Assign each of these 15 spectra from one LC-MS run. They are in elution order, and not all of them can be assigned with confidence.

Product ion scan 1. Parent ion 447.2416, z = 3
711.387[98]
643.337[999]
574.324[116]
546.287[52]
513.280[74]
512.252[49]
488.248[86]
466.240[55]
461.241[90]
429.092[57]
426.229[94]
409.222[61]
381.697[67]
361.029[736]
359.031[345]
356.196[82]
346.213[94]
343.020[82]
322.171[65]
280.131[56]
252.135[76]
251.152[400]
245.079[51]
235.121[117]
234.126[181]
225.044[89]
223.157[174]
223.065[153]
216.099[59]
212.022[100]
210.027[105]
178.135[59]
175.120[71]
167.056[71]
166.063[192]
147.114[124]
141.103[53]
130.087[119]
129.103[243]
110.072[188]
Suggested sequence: EK[Carbamidomethyl]SQVHLDAGAK (confidence 40%); alternatively E[Carbamidomethyl]KSQVHLDAGAK (confidence 25%); alternatively [Carbamidomethyl]-EKSQVHLDAGAK (confidence 10%)
Fragment annotation, assuming the first:
147.114  y(1)+
346.213  y(4)+
461.241  y(5)+
574.324  y(6)+
711.387  y(7)+
356.196  y(7)++
513.280  y(10)++
129.103  y(1)-H2O+
130.087  y(1)-NH3+
512.252  b(4)-H2O+
110.072  Imm-H

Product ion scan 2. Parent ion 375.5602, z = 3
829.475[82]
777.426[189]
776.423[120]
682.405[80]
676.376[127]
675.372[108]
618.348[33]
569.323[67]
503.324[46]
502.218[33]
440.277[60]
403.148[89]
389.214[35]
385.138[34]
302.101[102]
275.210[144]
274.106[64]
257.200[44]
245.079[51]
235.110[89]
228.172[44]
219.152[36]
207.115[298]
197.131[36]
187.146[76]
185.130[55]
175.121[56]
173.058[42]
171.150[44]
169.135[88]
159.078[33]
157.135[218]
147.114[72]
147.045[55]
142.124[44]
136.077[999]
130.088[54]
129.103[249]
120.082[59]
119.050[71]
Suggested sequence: PVVFLEHKR (confidence 90%)
Formula: C53H85N15O12
Calculated mass: 1123.6502 Da
Cleavages seen: 6 of 8
Specificity: one end was not made by the enzyme
Order taken from the database: P1-V2, H7-K8
Fragment annotation:
175.121  y(1)+
440.277  y(3)+
569.323  y(4)+
682.405  y(5)+
829.475  y(6)+
197.131  b(2)+
169.135  a(2)+
120.082  Imm-F

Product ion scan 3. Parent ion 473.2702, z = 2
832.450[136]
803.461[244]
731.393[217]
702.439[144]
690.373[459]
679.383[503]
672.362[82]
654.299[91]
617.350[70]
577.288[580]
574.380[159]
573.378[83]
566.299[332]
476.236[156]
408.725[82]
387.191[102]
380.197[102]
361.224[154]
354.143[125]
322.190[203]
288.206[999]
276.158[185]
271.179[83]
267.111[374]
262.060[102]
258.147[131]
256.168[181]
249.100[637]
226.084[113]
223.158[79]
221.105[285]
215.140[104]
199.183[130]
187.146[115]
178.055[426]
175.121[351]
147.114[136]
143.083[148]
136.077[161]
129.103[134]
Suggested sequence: AALLTAQ[Deamidated]EK (confidence 98%)
Formula: C41H72N10O15
Calculated mass: 944.5179 Da
Cleavages seen: 6 of 8
Order taken from the database: A6-Q7
Fragment annotation:
147.114  y(1)+
276.158  y(2)+
476.236  y(4)+
577.288  y(5)+
690.373  y(6)+
803.461  y(7)+
143.083  b(2)+
256.168  b(3)+
129.103  y(1)-H2O+
258.147  y(2)-H2O+
387.191  y(3)-H2O+
672.362  y(6)-H2O+

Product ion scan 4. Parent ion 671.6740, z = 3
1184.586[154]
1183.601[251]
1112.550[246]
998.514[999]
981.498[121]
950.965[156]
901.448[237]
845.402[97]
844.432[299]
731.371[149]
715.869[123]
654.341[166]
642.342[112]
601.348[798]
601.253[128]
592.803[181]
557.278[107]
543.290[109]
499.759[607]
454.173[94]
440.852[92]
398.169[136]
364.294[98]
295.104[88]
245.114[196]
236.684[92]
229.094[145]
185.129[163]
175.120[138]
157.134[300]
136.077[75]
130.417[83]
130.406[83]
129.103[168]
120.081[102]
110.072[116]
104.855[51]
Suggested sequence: IAGNNNFVANPGNQ[Deamidated]PSNKR (confidence 55%); alternatively IAGNNNFVANPGN[Deamidated]QPSNKR (confidence 30%)
Fragment annotation, assuming the first:
175.120  y(1)+
601.348  y(5)+
844.432  y(7)+
998.514  y(9)+
499.759  y(9)++
1183.601  y(11)+
185.129  b(2)+
901.448  b(9)+
1112.550  b(11)+
981.498  y(9)-NH3+
157.134  a(2)+
229.094  int. NN
398.169  int. PGNQ[Deamidated]
120.081  Imm-F

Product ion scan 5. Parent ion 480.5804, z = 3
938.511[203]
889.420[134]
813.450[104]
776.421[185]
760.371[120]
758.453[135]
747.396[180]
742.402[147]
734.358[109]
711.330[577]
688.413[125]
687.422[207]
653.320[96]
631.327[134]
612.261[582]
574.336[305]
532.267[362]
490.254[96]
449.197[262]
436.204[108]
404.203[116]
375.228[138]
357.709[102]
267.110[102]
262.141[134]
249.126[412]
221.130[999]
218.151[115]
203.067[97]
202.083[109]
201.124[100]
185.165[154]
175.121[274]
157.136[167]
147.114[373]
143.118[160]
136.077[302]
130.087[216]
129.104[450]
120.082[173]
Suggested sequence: KALEETNYDLDK via the M+1 peak (confidence 90%)
Formula: C62H99N15O24
Calculated mass: 1437.6987 Da
Cleavages seen: 5 of 11
Order taken from the database: K1-N7
Fragment annotation:
147.114  y(1)+
262.141  y(2)+
375.228  y(3)+
490.254  y(4)+
653.320  y(5)+
129.104  y(1)-H2O+
130.087  y(1)-NH3+
136.077  Imm-Y

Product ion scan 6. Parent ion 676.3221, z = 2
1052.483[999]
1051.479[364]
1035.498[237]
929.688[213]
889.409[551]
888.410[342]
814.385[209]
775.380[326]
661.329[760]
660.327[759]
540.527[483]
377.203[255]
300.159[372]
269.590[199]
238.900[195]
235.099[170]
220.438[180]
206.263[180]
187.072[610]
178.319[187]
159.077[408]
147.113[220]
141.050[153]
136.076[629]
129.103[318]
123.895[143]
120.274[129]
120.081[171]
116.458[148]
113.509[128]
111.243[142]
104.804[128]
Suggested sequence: DAIYNNPDATEK via the M+1 peak (confidence 99%)
Formula: C57H87N15O23
Calculated mass: 1349.6099 Da
Cleavages seen: 6 of 11
Order taken from the database: D1-A2, P7-A9, T10-E11
Fragment annotation:
147.113  y(1)+
377.203  y(3)+
660.327  y(6)+
888.410  y(8)+
1051.479  y(9)+
187.072  b(2)+
300.159  b(3)+
129.103  y(1)-H2O+
159.077  a(2)+
136.076  Imm-Y
661.329  y(6)+ M+1
889.409  y(8)+ M+1
1052.483  y(9)+ M+1

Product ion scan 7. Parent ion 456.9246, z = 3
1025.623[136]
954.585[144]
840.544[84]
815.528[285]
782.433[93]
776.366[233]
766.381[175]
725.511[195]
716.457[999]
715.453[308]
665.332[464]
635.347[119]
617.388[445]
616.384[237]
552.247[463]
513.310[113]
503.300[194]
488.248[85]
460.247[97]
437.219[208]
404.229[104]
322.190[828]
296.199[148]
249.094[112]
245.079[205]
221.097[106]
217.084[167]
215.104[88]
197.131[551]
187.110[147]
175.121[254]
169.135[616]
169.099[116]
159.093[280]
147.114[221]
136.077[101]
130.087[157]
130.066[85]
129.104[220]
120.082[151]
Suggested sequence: VDQ[Deamidated]ANDVRPLIK (confidence 90%)
Formula: C59H101N17O20
Calculated mass: 1367.7409 Da
Cleavages seen: 7 of 11
Order taken from the database: V7-I11
Fragment annotation:
147.114  y(1)+
725.511  y(6)+
840.544  y(7)+
954.585  y(8)+
1025.623  y(9)+
513.310  y(9)++
635.347  y(11)++
215.104  b(2)+
129.104  y(1)-H2O+
130.087  y(1)-NH3+
187.110  a(2)+

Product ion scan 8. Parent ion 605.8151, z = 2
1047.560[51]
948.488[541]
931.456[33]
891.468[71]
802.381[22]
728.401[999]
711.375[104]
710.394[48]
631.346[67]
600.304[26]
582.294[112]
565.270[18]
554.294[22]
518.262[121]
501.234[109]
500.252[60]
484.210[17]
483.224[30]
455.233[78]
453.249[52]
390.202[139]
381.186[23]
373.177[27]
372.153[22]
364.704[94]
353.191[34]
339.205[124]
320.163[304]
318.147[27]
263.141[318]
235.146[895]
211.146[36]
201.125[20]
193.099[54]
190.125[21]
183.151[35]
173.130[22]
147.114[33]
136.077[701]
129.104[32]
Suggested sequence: YVGYPLQNQ[Deamidated]K (confidence 90%); alternatively YVGYPLQN[Deamidated]QK (confidence 10%)
Formula: C56H83N13O17
Calculated mass: 1209.6030 Da
Cleavages seen: 8 of 9
Order taken from the database: N8-Q9
Fragment annotation, assuming the first:
147.114  y(1)+
390.202  y(3)+
518.262  y(4)+
631.346  y(5)+
728.401  y(6)+
364.704  y(6)++
891.468  y(7)+
948.488  y(8)+
1047.560  y(9)+
263.141  b(2)+
320.163  b(3)+
483.224  b(4)+
129.104  y(1)-H2O+
373.177  y(3)-NH3+
500.252  y(4)-H2O+
501.234  y(4)-NH3+
711.375  y(6)-NH3+
931.456  y(8)-NH3+
235.146  a(2)+
455.233  a(4)+
183.151  int. PL-CO
211.146  int. PL
318.147  int. GYP
339.205  int. PLQ
372.153  int. QNQ[Deamidated]
453.249  int. PLQN
582.294  int. PLQNQ[Deamidated]
136.077  Imm-Y

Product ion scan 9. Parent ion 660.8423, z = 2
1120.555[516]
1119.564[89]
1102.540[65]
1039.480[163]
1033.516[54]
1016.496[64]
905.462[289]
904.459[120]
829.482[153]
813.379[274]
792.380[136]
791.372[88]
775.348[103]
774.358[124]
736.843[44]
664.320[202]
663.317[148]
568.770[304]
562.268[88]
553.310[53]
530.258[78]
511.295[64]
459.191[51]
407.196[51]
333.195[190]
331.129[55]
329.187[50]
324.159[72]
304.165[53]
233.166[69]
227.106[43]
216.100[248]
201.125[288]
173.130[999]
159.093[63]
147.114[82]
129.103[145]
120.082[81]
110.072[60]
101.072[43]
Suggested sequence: TVSQLQTNDWK via the M+1 peak (confidence 98%)
Formula: C57H90N16O20
Calculated mass: 1318.6517 Da
Cleavages seen: 7 of 10
Order taken from the database: T1-V2, S3-Q4, N8-D9
Fragment annotation:
147.114  y(1)+
333.195  y(2)+
562.268  y(4)+
663.317  y(5)+
791.372  y(6)+
904.459  y(7)+
1119.564  y(9)+
201.125  b(2)+
129.103  y(1)-H2O+
511.295  b(5)-H2O+
173.130  a(2)+
329.187  int. SQL
331.129  int. TND
459.191  int. QTND
101.072  Imm-Q
159.093  Imm-W
664.320  y(5)+ M+1
792.380  y(6)+ M+1
905.462  y(7)+ M+1

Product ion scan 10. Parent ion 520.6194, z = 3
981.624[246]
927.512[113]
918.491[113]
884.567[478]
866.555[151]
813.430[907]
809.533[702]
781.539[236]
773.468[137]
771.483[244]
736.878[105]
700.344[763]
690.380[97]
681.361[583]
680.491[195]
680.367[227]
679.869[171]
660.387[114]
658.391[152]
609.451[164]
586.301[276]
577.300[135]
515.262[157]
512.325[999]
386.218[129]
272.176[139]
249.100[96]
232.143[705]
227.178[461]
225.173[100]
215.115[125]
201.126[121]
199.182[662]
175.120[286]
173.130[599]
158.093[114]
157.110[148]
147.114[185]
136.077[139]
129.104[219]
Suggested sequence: IEN[Deamidated]GKVEVLTATER (confidence 55%)
Fragment annotation:
175.120  y(1)+
577.300  y(5)+
690.380  y(6)+
918.491  y(8)+
157.110  y(1)-H2O+
158.093  y(1)-NH3+
386.218  y(7)-H2O++

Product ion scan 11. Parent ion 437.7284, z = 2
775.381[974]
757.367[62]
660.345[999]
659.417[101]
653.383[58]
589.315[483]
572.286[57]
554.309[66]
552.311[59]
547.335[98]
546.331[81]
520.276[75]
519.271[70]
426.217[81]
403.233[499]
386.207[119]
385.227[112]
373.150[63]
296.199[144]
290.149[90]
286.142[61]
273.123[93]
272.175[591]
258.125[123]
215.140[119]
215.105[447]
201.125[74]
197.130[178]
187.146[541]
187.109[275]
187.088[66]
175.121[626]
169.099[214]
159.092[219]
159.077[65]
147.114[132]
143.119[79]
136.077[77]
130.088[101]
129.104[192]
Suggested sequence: VN[Deamidated]AWLDR (confidence 99%)
Formula: C39H59N11O12
Calculated mass: 873.4345 Da
Cleavages seen: 6 of 6
Order taken from the database: none
Fragment annotation:
175.121  y(1)+
290.149  y(2)+
403.233  y(3)+
589.315  y(4)+
775.381  y(6)+
215.105  b(2)+
286.142  b(3)+
273.123  y(2)-NH3+
385.227  y(3)-H2O+
386.207  y(3)-NH3+
572.286  y(4)-NH3+
757.367  y(6)-H2O+
187.109  a(2)+
258.125  int. AW
159.092  Imm-W

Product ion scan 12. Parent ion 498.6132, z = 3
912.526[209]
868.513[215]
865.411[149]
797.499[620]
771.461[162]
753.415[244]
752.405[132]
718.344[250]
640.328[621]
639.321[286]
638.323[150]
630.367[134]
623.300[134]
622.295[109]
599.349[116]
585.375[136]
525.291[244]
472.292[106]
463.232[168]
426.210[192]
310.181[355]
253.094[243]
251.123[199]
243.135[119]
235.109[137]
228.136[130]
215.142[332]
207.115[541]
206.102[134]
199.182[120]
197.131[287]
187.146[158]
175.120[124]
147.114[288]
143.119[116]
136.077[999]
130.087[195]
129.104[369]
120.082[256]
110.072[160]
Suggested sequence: YAPLHN[Deamidated]PGALQAIK (confidence 90%)
Formula: C69H108N18O19
Calculated mass: 1492.8038 Da
Cleavages seen: 6 of 13
Order taken from the database: Y1-A2, P3-L4, P7-G8, A9-I13
Fragment annotation:
147.114  y(1)+
797.499  y(8)+
912.526  y(9)+
525.291  y(10)++
630.367  y(12)++
235.109  b(2)+
426.210  b(8)++
129.104  y(1)-H2O+
130.087  y(1)-NH3+
207.115  a(2)+
463.232  int. PLHN[Deamidated]
110.072  Imm-H
136.077  Imm-Y

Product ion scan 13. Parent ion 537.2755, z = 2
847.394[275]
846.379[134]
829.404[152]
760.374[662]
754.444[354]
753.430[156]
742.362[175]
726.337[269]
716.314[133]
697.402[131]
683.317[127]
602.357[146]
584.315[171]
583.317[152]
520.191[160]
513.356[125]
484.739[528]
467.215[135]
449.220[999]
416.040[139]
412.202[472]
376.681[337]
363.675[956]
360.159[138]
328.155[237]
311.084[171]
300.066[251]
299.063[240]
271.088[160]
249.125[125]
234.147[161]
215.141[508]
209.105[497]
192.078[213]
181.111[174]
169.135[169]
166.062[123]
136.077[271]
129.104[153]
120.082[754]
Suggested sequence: GDFGISYVSK via the M+1 peak (confidence 45%)
Fragment annotation:
234.147  y(2)+
583.317  y(5)+
129.104  y(1)-H2O+
120.082  Imm-F
136.077  Imm-Y
584.315  y(5)+ M+1

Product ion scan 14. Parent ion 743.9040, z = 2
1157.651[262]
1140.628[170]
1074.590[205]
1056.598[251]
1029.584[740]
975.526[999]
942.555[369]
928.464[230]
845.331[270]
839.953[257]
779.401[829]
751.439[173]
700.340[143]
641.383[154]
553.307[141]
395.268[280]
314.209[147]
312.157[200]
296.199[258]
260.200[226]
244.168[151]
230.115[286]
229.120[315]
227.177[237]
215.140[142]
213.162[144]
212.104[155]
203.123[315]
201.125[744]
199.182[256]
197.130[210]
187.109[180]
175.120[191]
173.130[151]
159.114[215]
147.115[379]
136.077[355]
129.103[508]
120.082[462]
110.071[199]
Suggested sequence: DLTQSSTLMHLLK (confidence 99%)
Formula: C64H111N17O21S
Calculated mass: 1485.7861 Da
Cleavages seen: 7 of 12
Specificity: one end was not made by the enzyme
Order taken from the database: D1-L2, S6-L8, M9-L11
Fragment annotation:
147.115  y(1)+
260.200  y(2)+
641.383  y(5)+
942.555  y(8)+
1029.584  y(9)+
1157.651  y(10)+
229.120  b(2)+
129.103  y(1)-H2O+
1140.628  y(10)-NH3+
312.157  b(3)-H2O+
201.125  a(2)+
110.071  Imm-H

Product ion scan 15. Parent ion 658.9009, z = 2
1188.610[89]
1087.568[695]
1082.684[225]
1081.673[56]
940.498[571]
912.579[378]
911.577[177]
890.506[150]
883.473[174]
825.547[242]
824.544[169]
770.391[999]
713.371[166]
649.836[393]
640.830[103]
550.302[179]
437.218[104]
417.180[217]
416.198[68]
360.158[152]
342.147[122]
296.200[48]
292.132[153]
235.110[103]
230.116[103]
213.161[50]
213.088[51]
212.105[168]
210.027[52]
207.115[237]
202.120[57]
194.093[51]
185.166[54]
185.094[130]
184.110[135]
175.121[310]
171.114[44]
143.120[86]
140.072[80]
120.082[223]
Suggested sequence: SFGISPNLVLLR via the M+1 peak (confidence 75%)
Fragment annotation:
175.121  y(1)+
824.544  y(7)+
911.577  y(8)+
1081.673  y(10)+
235.110  b(2)+
292.132  b(3)+
207.115  a(2)+
120.082  Imm-F
825.547  y(7)+ M+1
912.579  y(8)+ M+1
1082.684  y(10)+ M+1

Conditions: Protease used: trypsin. Fragment spectra were generated by HCD and measured on Orbitrap Fusion Lumos.